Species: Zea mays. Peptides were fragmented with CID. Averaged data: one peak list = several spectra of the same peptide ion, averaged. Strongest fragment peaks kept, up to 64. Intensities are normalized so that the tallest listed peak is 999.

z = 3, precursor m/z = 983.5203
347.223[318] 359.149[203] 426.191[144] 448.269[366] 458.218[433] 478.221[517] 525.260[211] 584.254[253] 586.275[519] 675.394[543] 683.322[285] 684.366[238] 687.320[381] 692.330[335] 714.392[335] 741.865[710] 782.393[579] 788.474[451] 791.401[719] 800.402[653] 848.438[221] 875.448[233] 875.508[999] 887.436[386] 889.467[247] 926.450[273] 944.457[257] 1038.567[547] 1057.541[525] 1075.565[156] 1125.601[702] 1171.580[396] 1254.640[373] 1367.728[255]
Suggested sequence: TDAAVQTLSGINPDVVLESYSLNITTVK - high
Calculated mass: 2947.5390 Da
Intensity explained: 75%
Backbone bonds with an ion: 18 of 27
Fragment ions: y3 at 347.223, y4 at 448.269, y6 at 675.394, y7 at 788.474, y8 at 875.508, y9 at 1038.567, y10 at 1125.601, y11 at 1254.640, y12 at 1367.728, y12++ at 684.366, y16++ at 889.467, b4 at 359.149, b5 at 458.218, b6 at 586.275, b7 at 687.320, b8 at 800.402, b9 at 887.436, b10 at 944.457, b11 at 1057.541, b12 at 1171.580, b8-H2O at 782.393, b10-H2O at 926.450, internal NPDV at 426.191, internal YSLN at 478.221